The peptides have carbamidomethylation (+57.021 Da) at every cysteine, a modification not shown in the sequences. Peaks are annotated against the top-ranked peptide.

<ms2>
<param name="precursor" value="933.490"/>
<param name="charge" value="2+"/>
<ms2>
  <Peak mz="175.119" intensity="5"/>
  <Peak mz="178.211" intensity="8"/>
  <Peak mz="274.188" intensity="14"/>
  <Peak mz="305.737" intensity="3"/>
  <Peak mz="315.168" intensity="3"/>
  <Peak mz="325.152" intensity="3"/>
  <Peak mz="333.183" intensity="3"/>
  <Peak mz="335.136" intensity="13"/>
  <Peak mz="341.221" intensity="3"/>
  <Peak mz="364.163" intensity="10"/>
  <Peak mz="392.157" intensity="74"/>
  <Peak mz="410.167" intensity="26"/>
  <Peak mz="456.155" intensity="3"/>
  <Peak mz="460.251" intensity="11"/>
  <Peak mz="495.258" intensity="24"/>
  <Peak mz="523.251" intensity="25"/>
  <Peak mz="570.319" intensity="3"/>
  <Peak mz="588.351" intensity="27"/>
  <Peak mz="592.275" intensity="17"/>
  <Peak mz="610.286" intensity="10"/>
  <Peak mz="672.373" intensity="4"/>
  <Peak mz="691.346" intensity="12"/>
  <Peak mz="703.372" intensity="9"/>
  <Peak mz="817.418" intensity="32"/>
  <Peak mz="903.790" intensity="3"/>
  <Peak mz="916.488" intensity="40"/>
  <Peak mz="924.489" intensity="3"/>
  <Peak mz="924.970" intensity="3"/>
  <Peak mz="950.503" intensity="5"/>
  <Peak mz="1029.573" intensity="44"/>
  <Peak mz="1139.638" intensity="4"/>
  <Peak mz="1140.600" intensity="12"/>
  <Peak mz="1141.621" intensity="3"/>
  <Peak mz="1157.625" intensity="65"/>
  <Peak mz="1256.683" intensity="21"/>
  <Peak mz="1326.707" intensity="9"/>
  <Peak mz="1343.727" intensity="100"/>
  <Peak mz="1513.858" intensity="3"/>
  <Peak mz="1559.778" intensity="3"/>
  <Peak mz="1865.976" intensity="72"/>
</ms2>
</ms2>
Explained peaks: 1343.727 y12, 392.157 b5-H2O, 1865.976 parent, 1157.625 y10, 1029.573 y9, 916.488 y8, 817.418 y7, 588.351 y5, 410.167 b5, 523.251 b6, 495.258 a6, 1256.683 y11, 592.275 b7-H2O, 274.188 y2, 335.136 b4-H2O, 1140.600 y10-NH3, 691.346 b8-H2O, 460.251 y4, 610.286 b7, 1326.707 y12-NH3, 703.372 y6, 175.119 y1, 950.503 b10, 672.373 y12++, 1139.638 y10-H2O, 924.970 parent-NH3++, 570.319 y10-H2O++, 1513.858 y14, 924.489 parent-H2O++, 341.221 internal VQL, 315.168 internal SVQ
Sequence: (pyro)-QGPSGISVQLVNDKGEVR - 0.99
Chemical formula: C79H132N24O28
Share of listed intensity explained: 95%
Cleavages seen: 13 of 17
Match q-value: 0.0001
Measured neutral mass: 1864.965 Da

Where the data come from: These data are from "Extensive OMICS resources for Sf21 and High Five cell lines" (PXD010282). The study's record names Spodoptera frugiperda and Trichoplusia ni. Recorded for this sample: strain: High Five; material: cells; extract: tryptic peptides, high pH reversed-phase prefractionated; method: MaxQuant Andromeda peak list, HCD FTMS. The digesting enzyme was trypsin. Processing: isotope clusters collapsed and converted to charge 1; other peaks left as measured.